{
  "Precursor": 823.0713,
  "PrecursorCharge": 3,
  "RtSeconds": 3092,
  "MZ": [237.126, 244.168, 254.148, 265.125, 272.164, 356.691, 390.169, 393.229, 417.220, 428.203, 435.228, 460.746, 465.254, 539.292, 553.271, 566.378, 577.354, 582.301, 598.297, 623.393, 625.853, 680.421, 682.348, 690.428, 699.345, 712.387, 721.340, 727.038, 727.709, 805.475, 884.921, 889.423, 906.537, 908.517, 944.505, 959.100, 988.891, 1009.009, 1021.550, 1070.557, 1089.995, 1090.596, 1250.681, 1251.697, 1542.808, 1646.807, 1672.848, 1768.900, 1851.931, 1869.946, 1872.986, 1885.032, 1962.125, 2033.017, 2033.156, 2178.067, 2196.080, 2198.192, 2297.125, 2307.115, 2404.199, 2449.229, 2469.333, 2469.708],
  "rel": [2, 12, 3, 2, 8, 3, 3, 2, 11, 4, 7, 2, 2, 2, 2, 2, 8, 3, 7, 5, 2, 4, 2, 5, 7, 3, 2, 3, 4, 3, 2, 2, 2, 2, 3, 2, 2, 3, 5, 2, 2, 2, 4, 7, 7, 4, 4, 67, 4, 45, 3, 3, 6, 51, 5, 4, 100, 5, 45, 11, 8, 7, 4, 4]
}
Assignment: (cam)-LTYYTPEYETKDTDILAAFR [0.85]; or something else [0.15]
Mods: carbamidomethylation on the N-terminus | Chemical formula: C113H167N25O37 | Monoisotopic mass: 2466.1955 Da | Mass error: -1.4 ppm | Bond coverage: 11 of 19 | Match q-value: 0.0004 | Neutral mass: 2466.192 Da | Order taken from the database: P6-E7, Y8-E9, T10-K11, D12-T13, D14-I15, L16-A17, A18-R20
What each peak is:
244.168 → a2
272.164 → b2
390.169 → internal PEY
393.229 → y3
417.220 → b3-18
435.228 → b3
577.354 → y5
598.297 → b4
625.853 → y11^2
699.345 → b5
805.475 → y7
1021.550 → y9
1250.681 → y11
1542.808 → y13
1768.900 → y15
1851.931 → y16-18
1869.946 → y16
2033.017 → y17
2178.067 → y18-18
2196.080 → y18
2297.125 → y19

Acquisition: The sample was obtained from Arabidopsis thaliana. The sample: material: seedlings; time: 10 days; extract: anti-GFP immunoprecipitation. Proteolysis: trypsin. Instrument: timsTOF Pro (fragmentation by CID).